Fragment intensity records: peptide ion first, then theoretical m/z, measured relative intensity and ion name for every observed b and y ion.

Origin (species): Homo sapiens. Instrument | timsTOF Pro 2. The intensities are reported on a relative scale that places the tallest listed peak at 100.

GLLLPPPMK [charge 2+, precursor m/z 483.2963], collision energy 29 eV
278.153	8	y2
284.197	17	b3
375.206	24	y3
472.259	100	y4
569.312	78	y5
682.396	9	y6
795.480	9	y7

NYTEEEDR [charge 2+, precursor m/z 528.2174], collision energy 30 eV
278.114	49	b2
290.146	98	y2
419.188	42	y3
548.231	81	y4
677.274	89	y5
778.321	100	y6

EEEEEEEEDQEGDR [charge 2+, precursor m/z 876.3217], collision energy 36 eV
290.146	84	y2
388.135	86	b3
476.210	100	y4
517.178	24	b4
604.269	22	y5
646.220	98	b5
719.295	20	y6
775.263	61	b6
977.381	92	y8
1106.423	71	y9

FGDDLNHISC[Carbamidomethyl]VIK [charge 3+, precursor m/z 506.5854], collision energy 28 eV
205.097	9	b2
260.197	100	y2
606.328	19	y5
657.330	18	y11 2+
662.278	38	b6
685.840	49	y12 2+
719.412	22	y6
856.471	12	y7

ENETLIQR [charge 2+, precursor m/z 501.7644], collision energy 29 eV
244.093	49	b2
303.178	28	y2
373.135	15	b3
416.262	55	y3
529.346	100	y4
630.393	66	y5
759.436	46	y6
873.479	13	y7

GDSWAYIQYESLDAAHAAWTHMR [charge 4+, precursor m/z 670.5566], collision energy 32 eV
260.088	35	b3
306.159	14	y2
443.218	55	y3
446.167	29	b4
505.243	73	y8 2+
517.204	57	b5
540.761	49	y9 2+
544.266	62	y4
576.280	40	y10 2+
633.793	100	y11 2+
680.267	12	b6
690.336	76	y12 2+
730.345	49	y5
733.852	67	y13 2+
793.352	43	b7
798.373	58	y14 2+
801.382	15	y6
872.420	26	y7
879.904	88	y15 2+
921.410	44	b8
943.934	51	y16 2+
1009.478	50	y8
1080.516	24	y9
1082.007	57	y18 2+
1300.548	26	b11

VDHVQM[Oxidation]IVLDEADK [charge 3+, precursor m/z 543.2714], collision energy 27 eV
262.140	33	y2
333.177	17	y3
345.669	62	y6 2+
352.162	32	b3
363.666	100	b6 2+
451.230	20	b4
462.219	35	y4
525.263	40	y9 2+
577.246	28	y5
579.289	32	b5
683.837	11	b12 2+
690.330	32	y6
726.324	26	b6
741.351	17	b13 2+
764.869	29	y13 2+
789.399	8	y7
839.408	48	b7
902.483	32	y8
938.476	16	b8

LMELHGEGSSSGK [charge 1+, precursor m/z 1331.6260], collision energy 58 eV
245.132	26	b2
291.166	58	y3
374.174	27	b3
487.258	53	b4
522.252	60	y6
624.317	65	b5
651.294	50	y7
681.339	43	b6
708.316	100	y8
810.381	56	b7
845.375	92	y9
867.403	12	b8
954.435	27	b9
958.459	65	y10
1041.467	41	b10
1087.501	11	y11
1128.499	11	b11
1185.521	44	b12

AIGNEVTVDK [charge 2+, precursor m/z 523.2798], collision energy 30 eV
262.140	4	y2
356.193	5	b4
361.208	18	y3
462.256	12	y4
485.235	8	b5
561.324	19	y5
690.367	11	y6
804.410	6	y7
861.431	100	y8
974.515	2	y9

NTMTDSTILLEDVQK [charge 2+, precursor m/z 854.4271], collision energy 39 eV
275.171	72	y2
347.138	31	b3
374.240	14	y3
448.186	35	b4
489.267	31	y4
563.213	32	b5
618.309	80	y5
650.245	66	b6
731.393	100	y6
751.293	82	b7
844.477	58	y7
864.377	52	b8
957.562	39	y8
977.461	32	b9
1058.609	49	y9
1145.641	17	y10
1260.668	15	y11
1361.716	34	y12

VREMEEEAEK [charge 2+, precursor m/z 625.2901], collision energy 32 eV
276.155	48	y2
347.193	100	y3
476.235	50	y4
516.260	90	b4
605.278	56	y5
645.302	94	b5
734.320	82	y6
774.345	50	b6
903.388	74	b7
974.425	80	b8
994.403	22	y8
1103.467	84	b9

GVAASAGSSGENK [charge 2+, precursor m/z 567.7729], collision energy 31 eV
228.134	29	b3
261.156	35	y2
299.171	44	b4
447.220	10	y4
621.284	55	y6
678.305	90	y7
749.342	100	y8
836.374	98	y9
874.390	11	b11
907.412	36	y10
978.449	23	y11
988.433	27	b12

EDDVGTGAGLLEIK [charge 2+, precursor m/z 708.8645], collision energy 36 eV
245.077	15	b2
260.197	20	y2
360.104	100	b3
389.239	34	y3
459.172	31	b4
502.324	45	y4
516.194	17	b5
615.408	18	y5
617.241	22	b6
672.429	41	y6
674.263	16	b7
743.466	23	y7
745.300	14	b8
800.488	85	y8
802.321	13	b9
901.535	59	y9
915.405	8	b10
958.557	86	y10
1028.490	12	b11
1057.625	13	y11
1172.652	3	y12

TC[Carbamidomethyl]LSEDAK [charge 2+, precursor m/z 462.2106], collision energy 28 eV
218.150	60	y2
262.086	72	b2
333.177	98	y3
375.170	60	b3
549.251	100	y5
662.336	98	y6
822.366	30	y7